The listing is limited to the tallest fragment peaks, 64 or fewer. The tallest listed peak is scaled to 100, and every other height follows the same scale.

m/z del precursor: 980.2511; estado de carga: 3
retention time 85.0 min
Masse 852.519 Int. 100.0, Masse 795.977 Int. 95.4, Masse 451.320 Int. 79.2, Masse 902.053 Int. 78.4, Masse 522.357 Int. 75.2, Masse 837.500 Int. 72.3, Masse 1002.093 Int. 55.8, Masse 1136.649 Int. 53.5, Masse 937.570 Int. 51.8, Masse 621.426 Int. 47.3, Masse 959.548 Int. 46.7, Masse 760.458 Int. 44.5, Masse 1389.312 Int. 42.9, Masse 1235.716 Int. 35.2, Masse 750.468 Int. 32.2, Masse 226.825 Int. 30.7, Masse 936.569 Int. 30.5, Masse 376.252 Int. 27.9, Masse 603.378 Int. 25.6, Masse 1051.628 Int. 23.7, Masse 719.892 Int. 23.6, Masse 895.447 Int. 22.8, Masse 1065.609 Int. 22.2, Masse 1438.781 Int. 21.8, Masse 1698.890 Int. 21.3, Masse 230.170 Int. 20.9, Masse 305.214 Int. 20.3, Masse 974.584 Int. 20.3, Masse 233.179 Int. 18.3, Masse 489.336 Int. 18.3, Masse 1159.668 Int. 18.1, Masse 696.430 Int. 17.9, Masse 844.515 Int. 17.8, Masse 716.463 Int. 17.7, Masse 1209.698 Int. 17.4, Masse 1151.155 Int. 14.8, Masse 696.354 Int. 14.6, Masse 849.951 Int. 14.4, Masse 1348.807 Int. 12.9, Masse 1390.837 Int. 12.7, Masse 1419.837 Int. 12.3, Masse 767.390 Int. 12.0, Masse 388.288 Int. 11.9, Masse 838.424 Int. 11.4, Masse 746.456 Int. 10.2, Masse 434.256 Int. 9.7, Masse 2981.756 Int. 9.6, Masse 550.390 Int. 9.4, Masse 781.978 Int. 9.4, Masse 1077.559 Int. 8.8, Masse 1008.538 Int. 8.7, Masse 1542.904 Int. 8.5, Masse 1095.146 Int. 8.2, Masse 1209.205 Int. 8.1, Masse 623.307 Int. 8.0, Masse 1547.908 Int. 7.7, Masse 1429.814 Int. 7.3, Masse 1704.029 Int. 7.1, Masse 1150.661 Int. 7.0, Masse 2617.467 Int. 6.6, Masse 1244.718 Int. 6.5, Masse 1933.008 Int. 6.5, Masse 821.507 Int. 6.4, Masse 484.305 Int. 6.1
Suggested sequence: [TMTpro]-ALNLQDK[TMTpro]QAIVAEVSEVAK[TMTpro]
Estimated probability: 0.99
Chemical formula: C112[13C]21H227N27[15N]6O39
Error: -0.2 ppm
Share of listed intensity explained: 76%
Backbone bonds with an ion: 18 of 18
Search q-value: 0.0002
Stretches of unproven order: none
Annotated peaks:
* 852.519 = b10++
* 795.977 = b9++
* 451.320 = y1
* 902.053 = b11++
* 522.357 = y2
* 837.500 = y5
* 1002.093 = b13++
* 1136.649 = y8
* 937.570 = b12++
* 621.426 = y3
* 959.548 = b6
* 760.458 = b8++
* 1235.716 = y9
* 750.468 = y4
* 936.569 = y6
* 376.252 = b1
* 603.378 = b3
* 1051.628 = b14++
* 1065.609 = y7
* 305.214 = whole tag
* 974.584 = precursor-NH3+++
* 489.336 = b2
* 1159.668 = b16++
* 696.430 = b7++
* 844.515 = b5
* 716.463 = b4
* 1209.698 = b17++ iso1
* 1151.155 = b16-NH3++
* 1348.807 = y10
* 1419.837 = y11
* 1095.146 = b15++
* 1209.205 = b17++
* 1547.908 = y12
* 1704.029 = b10
* 1150.661 = b16-H2O++
* 1244.718 = b18++
Another precursor seems to contribute: [TMTpro]-EFDAAGISFPYPQMDVNFK[TMTpro]R (3+, m/z 980.84): b3 696.354, b4 767.390, b5 838.424, b6 895.447, b7 1008.538, y9 1438.781, y11 1698.890, y13 1933.008

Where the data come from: Enzyme: trypsin. The instrument in this experiment was Orbitrap Fusion Lumos.